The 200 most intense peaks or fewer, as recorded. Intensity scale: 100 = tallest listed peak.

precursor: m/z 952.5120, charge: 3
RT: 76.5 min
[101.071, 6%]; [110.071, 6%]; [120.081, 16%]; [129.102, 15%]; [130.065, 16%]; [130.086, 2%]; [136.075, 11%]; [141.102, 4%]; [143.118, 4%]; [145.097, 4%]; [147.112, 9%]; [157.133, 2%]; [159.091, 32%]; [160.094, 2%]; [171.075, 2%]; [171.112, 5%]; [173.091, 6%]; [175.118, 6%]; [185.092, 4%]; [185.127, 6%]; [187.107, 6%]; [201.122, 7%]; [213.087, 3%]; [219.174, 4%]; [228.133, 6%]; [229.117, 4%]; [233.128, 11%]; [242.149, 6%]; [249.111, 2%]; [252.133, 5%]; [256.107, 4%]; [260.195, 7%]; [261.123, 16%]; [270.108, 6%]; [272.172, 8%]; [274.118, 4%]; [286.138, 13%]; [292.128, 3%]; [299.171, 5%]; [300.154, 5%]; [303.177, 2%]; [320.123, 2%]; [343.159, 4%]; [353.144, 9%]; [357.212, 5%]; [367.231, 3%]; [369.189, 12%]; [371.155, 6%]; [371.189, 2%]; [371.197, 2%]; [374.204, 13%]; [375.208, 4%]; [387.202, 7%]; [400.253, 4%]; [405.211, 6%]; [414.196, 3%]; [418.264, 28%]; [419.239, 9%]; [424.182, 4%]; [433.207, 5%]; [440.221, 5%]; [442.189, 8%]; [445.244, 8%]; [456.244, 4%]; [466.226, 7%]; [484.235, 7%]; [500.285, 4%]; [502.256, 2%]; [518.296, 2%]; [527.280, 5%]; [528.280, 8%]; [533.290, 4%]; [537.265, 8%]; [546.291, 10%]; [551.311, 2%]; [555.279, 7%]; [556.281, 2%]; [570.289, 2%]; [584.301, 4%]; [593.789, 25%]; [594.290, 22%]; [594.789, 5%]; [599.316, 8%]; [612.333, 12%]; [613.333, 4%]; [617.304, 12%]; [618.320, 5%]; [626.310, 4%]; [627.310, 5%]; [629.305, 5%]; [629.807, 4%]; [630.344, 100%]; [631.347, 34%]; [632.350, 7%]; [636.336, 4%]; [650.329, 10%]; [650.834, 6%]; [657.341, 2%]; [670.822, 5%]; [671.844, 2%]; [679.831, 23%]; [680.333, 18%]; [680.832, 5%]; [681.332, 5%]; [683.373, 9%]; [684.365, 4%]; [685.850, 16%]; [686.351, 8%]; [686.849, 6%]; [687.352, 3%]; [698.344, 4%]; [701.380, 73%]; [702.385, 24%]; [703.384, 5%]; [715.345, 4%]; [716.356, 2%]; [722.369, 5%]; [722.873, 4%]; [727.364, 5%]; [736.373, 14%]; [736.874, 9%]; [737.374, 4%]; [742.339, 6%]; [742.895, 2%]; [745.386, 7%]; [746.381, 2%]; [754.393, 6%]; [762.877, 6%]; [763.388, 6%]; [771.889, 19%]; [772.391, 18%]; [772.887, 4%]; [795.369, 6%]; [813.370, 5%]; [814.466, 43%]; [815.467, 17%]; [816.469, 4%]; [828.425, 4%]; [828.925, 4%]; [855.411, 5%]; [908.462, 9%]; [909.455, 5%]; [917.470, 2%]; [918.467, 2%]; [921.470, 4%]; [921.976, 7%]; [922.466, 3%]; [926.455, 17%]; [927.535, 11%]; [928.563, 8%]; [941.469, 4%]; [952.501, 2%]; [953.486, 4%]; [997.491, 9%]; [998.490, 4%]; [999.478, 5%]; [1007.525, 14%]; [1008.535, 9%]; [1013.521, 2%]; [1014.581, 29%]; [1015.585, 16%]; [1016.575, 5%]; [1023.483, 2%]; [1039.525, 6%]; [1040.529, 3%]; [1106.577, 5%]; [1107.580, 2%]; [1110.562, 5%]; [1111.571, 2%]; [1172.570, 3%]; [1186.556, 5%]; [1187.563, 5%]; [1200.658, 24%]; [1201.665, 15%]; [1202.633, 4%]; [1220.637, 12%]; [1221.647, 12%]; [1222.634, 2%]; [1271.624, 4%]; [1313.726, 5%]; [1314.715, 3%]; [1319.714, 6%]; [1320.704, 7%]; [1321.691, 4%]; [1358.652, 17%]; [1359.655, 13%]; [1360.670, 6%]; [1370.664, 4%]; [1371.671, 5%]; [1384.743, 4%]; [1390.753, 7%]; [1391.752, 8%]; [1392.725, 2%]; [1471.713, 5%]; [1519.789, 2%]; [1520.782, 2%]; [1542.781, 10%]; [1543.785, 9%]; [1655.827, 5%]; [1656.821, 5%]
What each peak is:
- y1, 147.11
- y2, 260.20
- y4, 418.26
- y5, 533.29
- y6, 630.34
- y7, 701.38
- y8, 814.47
- y10, 1014.58
- y11, 1200.66
- y12, 1313.73
- y27++, 1392.73
- b2, 173.09
- b4, 433.21
- b5, 546.29
- b9, 917.47
- b14, 1358.65
- b14++, 679.83
- b15++, 736.37
- b16, 1542.78
- b16++, 771.89
- b17++, 828.43
- b18++, 921.47
- y1-H2O, 129.10
- y1-NH3, 130.09
- y4-H2O, 400.25
- y4-NH3++, 201.12
- y6-H2O, 612.33
- y7-H2O, 683.37
- b3-H2O, 252.13
- b5-H2O, 528.28
- b6-H2O, 599.32
- b10-NH3, 997.49
- b14-H2O++, 670.82
- b15-H2O++, 727.36
- b16-H2O++, 762.88
- a2, 145.10
- a3, 242.15
- a4, 405.21
- a5, 518.30
- p+++, 952.50
- int. LA-CO, 157.13
- int. PS, 185.09
- int. LA, 185.13
- int. PD, 213.09
- int. DI, 229.12
- int. PY-CO, 233.13
- int. WS-H2O, 256.11
- int. PY, 261.12
- int. PDG, 270.11
- int. WS, 274.12
- int. ADI, 300.15
- int. IWS-H2O, 369.19
- int. PDGT, 371.16
- int. AADI, 371.19
- int. PYL, 374.20
- int. IWS, 387.20
- int. PSAAD, 442.19
- int. PYLA, 445.24
- int. PDGTL, 484.24
- int. IWSL, 500.29
- int. PSAADI, 555.28
- imm Y, 136.08
- imm W, 159.09
- imm W isotope, 160.09
- int. PYL isotope, 375.21
- int. PSAADI isotope, 556.28
- y6-H2O isotope, 613.33
- y6 isotope, 631.35
- y6 2nd isotope, 632.35
- b14++ isotope, 680.33
- b14++ 2nd isotope, 680.83
- b14++ 3rd isotope, 681.33
- y7 isotope, 702.39
- y7 2nd isotope, 703.38
- b15++ isotope, 736.87
- b15++ 2nd isotope, 737.37
- b16++ isotope, 772.39
- b16++ 2nd isotope, 772.89
- y8 isotope, 815.47
- y8 2nd isotope, 816.47
- b17++ isotope, 828.93
- b9 isotope, 918.47
- b18++ isotope, 921.98
- b10-NH3 isotope, 998.49
- y10 isotope, 1015.59
- y11 isotope, 1201.67
- b14 isotope, 1359.66
- b14 2nd isotope, 1360.67
- b16 isotope, 1543.79
Proposed peptide: ATPYLAGDKPSAADIAIWSLLAPDGTLK - 99%
Mods: none
Elemental formula: C131H207N31O40
Theoretical neutral mass: 2854.5117 Da
Error: +0.9 ppm
Backbone bonds with an ion: 17 of 27

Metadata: Organism of origin: Drosophila melanogaster. Experimental condition: strain: w1118; material: ovary; genotype: wild type (control); time: 3-5 days old; treatment: Nxf3 immunoprecipitation; extract: anti-Nxf3 immunoprecipitate, on-bead trypsin digest. Proteolysis: trypsin. The peptide ions were fragmented by HCD; the mass spectrometer was Q Exactive HF.